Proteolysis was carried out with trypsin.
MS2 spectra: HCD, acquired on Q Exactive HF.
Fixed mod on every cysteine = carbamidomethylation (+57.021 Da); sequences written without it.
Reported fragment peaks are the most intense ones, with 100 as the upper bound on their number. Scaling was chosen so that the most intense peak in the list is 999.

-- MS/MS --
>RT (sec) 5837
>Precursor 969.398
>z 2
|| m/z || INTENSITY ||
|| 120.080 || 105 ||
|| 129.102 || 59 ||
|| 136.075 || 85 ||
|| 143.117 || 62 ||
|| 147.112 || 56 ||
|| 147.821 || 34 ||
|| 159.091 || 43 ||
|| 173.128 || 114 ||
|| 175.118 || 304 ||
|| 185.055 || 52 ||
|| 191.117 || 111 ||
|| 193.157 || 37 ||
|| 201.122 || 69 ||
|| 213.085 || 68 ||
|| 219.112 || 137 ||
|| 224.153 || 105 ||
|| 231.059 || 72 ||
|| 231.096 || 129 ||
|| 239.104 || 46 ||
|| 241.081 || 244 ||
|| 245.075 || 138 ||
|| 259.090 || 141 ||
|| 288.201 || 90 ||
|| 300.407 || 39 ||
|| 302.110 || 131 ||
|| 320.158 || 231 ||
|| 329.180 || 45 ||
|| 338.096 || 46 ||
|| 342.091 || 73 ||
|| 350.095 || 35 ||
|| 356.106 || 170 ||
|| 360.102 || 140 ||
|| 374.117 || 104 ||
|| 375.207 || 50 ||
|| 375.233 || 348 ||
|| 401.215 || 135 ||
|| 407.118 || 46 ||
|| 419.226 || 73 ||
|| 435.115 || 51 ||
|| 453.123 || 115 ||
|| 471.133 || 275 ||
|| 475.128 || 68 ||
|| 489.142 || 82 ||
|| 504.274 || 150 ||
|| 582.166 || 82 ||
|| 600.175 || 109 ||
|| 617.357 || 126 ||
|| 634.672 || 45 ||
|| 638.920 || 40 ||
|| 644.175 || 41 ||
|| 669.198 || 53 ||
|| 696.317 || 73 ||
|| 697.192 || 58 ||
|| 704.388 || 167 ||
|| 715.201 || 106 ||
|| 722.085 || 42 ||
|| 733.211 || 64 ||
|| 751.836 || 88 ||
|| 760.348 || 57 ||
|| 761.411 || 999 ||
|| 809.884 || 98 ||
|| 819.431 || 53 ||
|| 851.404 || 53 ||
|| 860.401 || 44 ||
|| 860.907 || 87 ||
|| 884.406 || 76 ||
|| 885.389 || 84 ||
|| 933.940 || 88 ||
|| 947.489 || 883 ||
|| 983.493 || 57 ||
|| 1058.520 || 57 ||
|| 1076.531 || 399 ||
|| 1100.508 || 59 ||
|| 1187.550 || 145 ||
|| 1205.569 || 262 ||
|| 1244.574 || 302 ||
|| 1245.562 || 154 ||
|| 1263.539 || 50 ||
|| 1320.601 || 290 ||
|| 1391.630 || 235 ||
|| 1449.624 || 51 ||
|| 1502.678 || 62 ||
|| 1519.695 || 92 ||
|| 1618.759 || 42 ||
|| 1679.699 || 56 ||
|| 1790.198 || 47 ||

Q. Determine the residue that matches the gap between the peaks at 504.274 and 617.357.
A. Here the gap is 113.083, a match for leucine or isoleucine (L/I) with its residue mass of 113.084.

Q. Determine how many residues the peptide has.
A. It has 16 residues.

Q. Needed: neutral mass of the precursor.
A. Evaluating 2 × (m/z − 1.00728) gives 1936.781 Da.

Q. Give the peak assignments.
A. 159.091 -> W immonium, 173.128 -> int SL-CO, 175.118 -> y1, 201.122 -> int SL, 231.059 -> int DD, 231.096 -> a2, 241.081 -> b2-H2O, 245.075 -> int ED, 259.090 -> b2, 288.201 -> y2, 342.091 -> int EDD-H2O, 356.106 -> b3-H2O, 360.102 -> int EDD, 374.117 -> b3, 375.233 -> y3, 471.133 -> b4-H2O, 475.128 -> int DDED, 489.142 -> b4, 504.274 -> y4, 600.175 -> b5-H2O, 617.357 -> y5, 704.388 -> y6, 715.201 -> b6-H2O, 733.211 -> b6, 761.411 -> y7, 947.489 -> y8, 1058.520 -> y9-H2O, 1076.531 -> y9, 1205.569 -> y10, 1320.601 -> y11, 1679.699 -> y14

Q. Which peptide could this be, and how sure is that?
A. EEDDEDEEWGSLESLR
Estimated confidence: confident, 99%
Other contenders: none close

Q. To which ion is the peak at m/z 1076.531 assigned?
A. m/z 1076.531 is due to y9, that is, the last 9 residues (EWGSLESLR), charge 1+.

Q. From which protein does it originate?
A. Protein TIC110, chloroplastic (TIC110, Q8LPR9, Arabidopsis thaliana), residues 671 to 686 (not unique: other genes encoding it, 3).

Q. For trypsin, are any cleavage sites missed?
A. No.